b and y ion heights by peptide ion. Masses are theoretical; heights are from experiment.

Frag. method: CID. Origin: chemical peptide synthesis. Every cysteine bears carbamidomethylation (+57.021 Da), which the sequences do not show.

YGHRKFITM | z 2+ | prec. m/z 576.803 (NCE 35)
```text
251.1060, 28 y(2)
321.6772, 2 b(5)^2
358.1510, 9 b(3)
364.1901, 5 y(3)
395.2114, 9 b(6)^2
398.2309, 2 y(6)^2
451.7534, 88 b(7)^2
466.7604, 38 y(7)^2
495.2711, 19 y(8)^2
502.2773, 100 b(8)^2
511.2585, 45 y(4)
514.2521, 10 b(4)
639.3535, 9 y(5)
642.3470, 19 b(5)
789.4155, 21 b(6)
795.4545, 10 y(6)
902.4995, 43 b(7)
989.5349, 2 y(8)
```

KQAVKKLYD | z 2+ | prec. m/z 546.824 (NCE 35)
```text
257.1608, 3 b(2)
297.1081, 9 y(2)
328.1979, 3 b(3)
333.6947, 1 y(5)^2
342.2318, 5 b(6)^2
398.7738, 8 b(7)^2
410.1922, 8 y(3)
418.7475, 1 y(7)^2
427.2664, 7 b(4)
480.3055, 100 b(8)^2
482.7767, 50 y(8)^2
538.2871, 97 y(4)
555.3613, 5 b(5)
666.3821, 10 y(5)
683.4563, 15 b(6)
765.4505, 7 y(6)
796.5403, 16 b(7)
836.4876, 25 y(7)
959.6036, 2 b(8)
964.5462, 11 y(8)
```

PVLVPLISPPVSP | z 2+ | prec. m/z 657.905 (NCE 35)
```text
203.1026, 2 y(2)
310.2125, 6 b(3)
409.2809, 17 b(4)
496.2766, 23 y(5)
583.3086, 92 y(6)
619.4178, 4 b(6)
696.3926, 3 y(7)
732.5018, 100 b(7)
809.4767, 1 y(8)
819.5339, 23 b(8)
906.5295, 25 y(9)
1112.7078, 12 b(11)
1199.7399, 10 b(12)
```

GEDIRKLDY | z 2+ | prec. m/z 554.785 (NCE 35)
```text
182.0812, 3 y(1)
187.0713, 5 b(2)
297.1081, 9 y(2)
302.0983, 7 b(3)
404.2398, 42 y(6)^2
406.7349, 15 b(7)^2
415.1823, 4 b(4)
461.7533, 37 y(7)^2
464.2484, 100 b(8)^2
526.2745, 3 y(8)^2
538.2871, 7 y(4)
571.2834, 4 b(5)
694.3882, 7 y(5)
699.3784, 10 b(6)
807.4723, 6 y(6)
812.4625, 13 b(7)
922.4993, 6 y(7)
927.4894, 3 b(8)
```

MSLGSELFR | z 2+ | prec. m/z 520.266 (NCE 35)
```text
175.1190, 3 y(1)
219.0798, 25 b(2)
322.1874, 17 y(2)
332.1638, 10 b(3)
389.1853, 8 b(4)
411.2294, 27 y(7)^2
435.2714, 12 y(3)
454.7455, 5 y(8)^2
476.2173, 4 b(5)
564.3140, 16 y(4)
605.2599, 4 b(6)
651.3461, 28 y(5)
708.3675, 100 y(6)
718.3440, 6 b(7)
821.4516, 88 y(7)
865.4124, 4 b(8)
908.4836, 39 y(8)
```

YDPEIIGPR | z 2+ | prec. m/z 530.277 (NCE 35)
```text
272.1717, 1 y(2)
279.0975, 11 b(2)
329.1932, 8 y(3)
391.2320, 100 y(7)^2
442.2773, 6 y(4)
448.7455, 2 y(8)^2
555.3613, 4 y(5)
618.2770, 4 b(5)
684.4039, 2 y(6)
731.3610, 7 b(6)
781.4567, 34 y(7)
788.3825, 1 b(7)
896.4836, 1 y(8)
```

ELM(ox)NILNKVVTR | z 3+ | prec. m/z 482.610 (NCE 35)
```text
175.1190, 5 y(1)
188.1212, 3 y(3)^2
237.6554, 1 y(4)^2
243.1339, 4 b(2)
276.1666, 18 y(2)
301.7029, 8 y(5)^2
358.7243, 21 y(6)^2
375.2350, 100 y(3)
390.1693, 2 b(3)
415.2664, 41 y(7)^2
471.8084, 18 y(8)^2
474.3035, 43 y(4)
528.8298, 26 y(9)^2
536.2970, 11 b(9)^2
585.8312, 1 b(10)^2
602.3984, 12 y(5)
617.2963, 3 b(5)
636.3550, 2 b(11)^2
658.8896, 2 y(11)^2
```

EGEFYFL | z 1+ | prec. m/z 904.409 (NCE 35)
```text
316.1139, 2 b(3)
442.2336, 4 y(3)
463.1823, 6 b(4)
589.3021, 6 y(4)
626.2457, 48 b(5)
718.3447, 1 y(5)
773.3141, 100 b(6)
775.3661, 3 y(6)
```